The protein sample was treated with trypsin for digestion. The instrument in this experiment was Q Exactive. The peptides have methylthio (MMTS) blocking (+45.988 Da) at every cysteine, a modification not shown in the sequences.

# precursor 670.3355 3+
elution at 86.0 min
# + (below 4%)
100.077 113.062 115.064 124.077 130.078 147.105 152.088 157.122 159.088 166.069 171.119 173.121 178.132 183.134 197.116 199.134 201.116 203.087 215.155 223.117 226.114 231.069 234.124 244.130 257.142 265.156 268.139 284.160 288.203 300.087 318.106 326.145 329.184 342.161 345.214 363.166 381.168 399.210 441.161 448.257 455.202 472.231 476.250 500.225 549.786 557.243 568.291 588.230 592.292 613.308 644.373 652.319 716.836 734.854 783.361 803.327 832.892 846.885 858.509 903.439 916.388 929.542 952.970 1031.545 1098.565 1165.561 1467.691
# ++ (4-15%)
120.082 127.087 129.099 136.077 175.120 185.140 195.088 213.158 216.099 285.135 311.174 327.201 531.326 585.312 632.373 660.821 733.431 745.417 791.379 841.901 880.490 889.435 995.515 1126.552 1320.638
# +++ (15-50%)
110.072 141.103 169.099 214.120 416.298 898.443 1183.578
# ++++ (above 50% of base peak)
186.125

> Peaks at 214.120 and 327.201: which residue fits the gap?
Difference 113.081, in line with leucine or isoleucine (L/I) (residue mass 113.084).

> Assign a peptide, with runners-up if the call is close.
NVLTNFHGMDFTTDKLR - 0.99

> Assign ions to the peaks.
186.125	a2
1183.578	y10
214.120	b2
110.072	imm H
416.298	y3
898.443	y15++
660.821	y11++
880.490	y7
175.120	y1
841.901	y14++
120.082	imm F
995.515	y8
1320.638	y11
632.373	y5
1126.552	y9
216.099	internal TN
327.201	b3
889.435	y15-H2O++
285.135	internal FH
311.174	internal LTN-H2O
213.158	internal VL
791.379	y13++
195.088	internal HG
531.326	y4
329.184	internal LTN
288.203	y2
500.225	internal TNFH
1165.561	y10-H2O
257.142	internal FH-CO
244.130	internal DK
832.892	y14-H2O++
476.250	internal LTNF
363.166	internal TNF
592.292	y10++

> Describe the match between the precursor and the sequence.
Using the theoretical m/z of 670.3352, one obtains an error of +0.5 ppm.

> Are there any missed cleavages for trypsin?
Missed after K15; count 1.

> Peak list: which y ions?
y1, y2, y3, y4, y5, y7, y8, y9, y10, y11, y13, y14 and y15.